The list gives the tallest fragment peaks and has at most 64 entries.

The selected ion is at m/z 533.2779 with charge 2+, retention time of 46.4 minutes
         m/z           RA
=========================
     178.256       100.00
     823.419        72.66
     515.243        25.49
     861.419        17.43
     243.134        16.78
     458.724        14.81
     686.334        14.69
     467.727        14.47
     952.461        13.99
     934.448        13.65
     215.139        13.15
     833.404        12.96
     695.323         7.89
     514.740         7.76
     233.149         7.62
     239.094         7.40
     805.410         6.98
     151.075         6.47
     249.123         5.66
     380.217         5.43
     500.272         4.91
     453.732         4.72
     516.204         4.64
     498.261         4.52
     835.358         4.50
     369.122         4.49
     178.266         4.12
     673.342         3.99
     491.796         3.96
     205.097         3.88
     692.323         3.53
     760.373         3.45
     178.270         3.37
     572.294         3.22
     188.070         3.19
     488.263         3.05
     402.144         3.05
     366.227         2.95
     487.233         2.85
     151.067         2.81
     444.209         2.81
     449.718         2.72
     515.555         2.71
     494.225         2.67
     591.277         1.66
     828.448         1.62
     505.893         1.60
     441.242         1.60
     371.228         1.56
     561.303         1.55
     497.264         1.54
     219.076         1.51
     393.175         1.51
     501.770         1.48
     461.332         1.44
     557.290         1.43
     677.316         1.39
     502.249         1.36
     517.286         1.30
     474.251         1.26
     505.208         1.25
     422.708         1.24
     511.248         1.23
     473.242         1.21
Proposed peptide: IEKEGEFTL (99%)
PTMs: none; Theoretical neutral mass: 1064.5390 Da; Precursor mass error: +2.1 ppm; Share of listed intensity explained: 47%; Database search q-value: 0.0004; Source protein: Non-structural maintenance of chromosomes element 1 homolog (NSMCE1, Q8WV22); Position in protein: 160-168; Measured neutral mass: 1064.541 Da; Stretches of unproven order: none
Matched peaks: 823.419 y_7; 243.134 b_2; 458.724 b_8-H2O++; 686.334 b_6; 467.727 b_8++; 952.461 y_8; 934.448 b_8; 215.139 a_2; 833.404 b_7; 695.323 y_6; 233.149 y_2; 805.410 y_7-H2O; 249.123 internal-FT; 380.217 y_3; 500.272 b_4; 444.209 internal-EKEG; 371.228 b_3; 557.290 b_5; 677.316 y_6-H2O

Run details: organism=Homo sapiens. Conditions of this sample: material: brain tumor tissue; clinical group: medulloblastoma; extract: HLA class I immunoprecipitation (W6/32). Measurement was carried out with no protease digestion. Acquired on Orbitrap Fusion Lumos with CID.